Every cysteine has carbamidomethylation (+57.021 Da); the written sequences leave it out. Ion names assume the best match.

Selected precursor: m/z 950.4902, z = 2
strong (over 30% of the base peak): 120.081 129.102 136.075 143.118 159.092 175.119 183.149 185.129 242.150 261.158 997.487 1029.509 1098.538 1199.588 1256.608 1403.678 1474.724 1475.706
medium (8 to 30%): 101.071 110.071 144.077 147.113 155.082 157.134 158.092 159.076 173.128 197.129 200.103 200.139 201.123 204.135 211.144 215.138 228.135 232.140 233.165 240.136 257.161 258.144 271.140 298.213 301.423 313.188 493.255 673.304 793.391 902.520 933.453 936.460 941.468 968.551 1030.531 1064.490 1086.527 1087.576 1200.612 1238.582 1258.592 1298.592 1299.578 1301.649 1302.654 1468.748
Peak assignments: {"101.071": "imm Q", "120.081": "imm F", "157.134": "a2", "158.092": "y1-17", "175.119": "y1", "185.129": "b2", "232.140": "y2", "298.213": "b3", "313.188": "int LQA", "493.255": "y4", "793.391": "y7", "997.487": "y9", "1098.538": "y10", "1199.588": "y11", "1238.582": "y12-18", "1256.608": "y12", "1403.678": "y13", "1474.724": "y14"}
Best hit: ALLQAFGTTGFQATNFGR (confidence 99%)
Modifications: none; Elemental formula: C86H130N24O25; Monoisotopic mass: 1898.9639 Da; Explained intensity: 41%; Backbone bonds with an ion: 12 of 17; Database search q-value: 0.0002; Protein: Deoxyhypusine synthase (DHPS, F6WSN9); Protein positions: 44-61; Organism: Equus caballus; Precursor neutral mass: 1898.966 Da; Residues whose order the peaks leave open: A1-L2, G10-F11, Q12-T14, N15-F16

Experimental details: The analysed material came from Equus caballus. Conditions of this sample: material: embryo (conceptus). The digesting enzyme was trypsin. The fragmentation method was HCD, and the measurements were made on Q Exactive HF.